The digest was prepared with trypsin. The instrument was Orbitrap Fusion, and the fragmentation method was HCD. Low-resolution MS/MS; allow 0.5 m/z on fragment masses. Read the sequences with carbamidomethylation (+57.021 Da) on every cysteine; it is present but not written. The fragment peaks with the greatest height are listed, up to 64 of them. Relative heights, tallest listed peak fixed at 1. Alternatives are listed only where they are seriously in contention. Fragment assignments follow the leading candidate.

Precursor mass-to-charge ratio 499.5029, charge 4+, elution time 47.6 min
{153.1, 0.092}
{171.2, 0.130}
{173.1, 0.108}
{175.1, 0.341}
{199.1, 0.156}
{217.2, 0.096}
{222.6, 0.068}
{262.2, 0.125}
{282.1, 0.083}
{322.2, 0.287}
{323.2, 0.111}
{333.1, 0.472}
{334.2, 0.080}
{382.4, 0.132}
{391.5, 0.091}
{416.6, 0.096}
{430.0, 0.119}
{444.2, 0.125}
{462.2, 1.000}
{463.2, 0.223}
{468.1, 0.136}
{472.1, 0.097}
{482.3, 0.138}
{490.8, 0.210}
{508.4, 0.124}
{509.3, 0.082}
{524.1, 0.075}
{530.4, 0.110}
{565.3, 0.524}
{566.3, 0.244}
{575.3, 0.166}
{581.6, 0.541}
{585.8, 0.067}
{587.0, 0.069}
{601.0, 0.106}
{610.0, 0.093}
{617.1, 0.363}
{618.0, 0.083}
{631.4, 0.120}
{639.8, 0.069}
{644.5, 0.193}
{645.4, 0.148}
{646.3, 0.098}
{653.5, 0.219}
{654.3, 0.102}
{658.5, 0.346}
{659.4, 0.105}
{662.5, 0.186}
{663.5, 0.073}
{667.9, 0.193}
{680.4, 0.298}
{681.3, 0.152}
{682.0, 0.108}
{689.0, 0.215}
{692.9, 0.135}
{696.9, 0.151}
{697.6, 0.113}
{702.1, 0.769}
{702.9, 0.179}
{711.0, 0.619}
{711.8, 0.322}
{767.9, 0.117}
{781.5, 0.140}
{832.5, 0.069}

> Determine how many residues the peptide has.
Residue count: 18.

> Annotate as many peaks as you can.
175.1: y1+, 262.2: y2+, 333.1: y3+, 444.2: y4-H2O+, 462.2: y4+, 463.2: y4+ M+1, 524.1: b9++, 575.3: y5+, 581.6: b10++, 617.1: b11++, 653.5: y12++, 658.5: b12-H2O++, 689.0: y13++, 711.0: b13++

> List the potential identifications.
DFRAEALRSDATSIEASR
Confidence: confident, 99%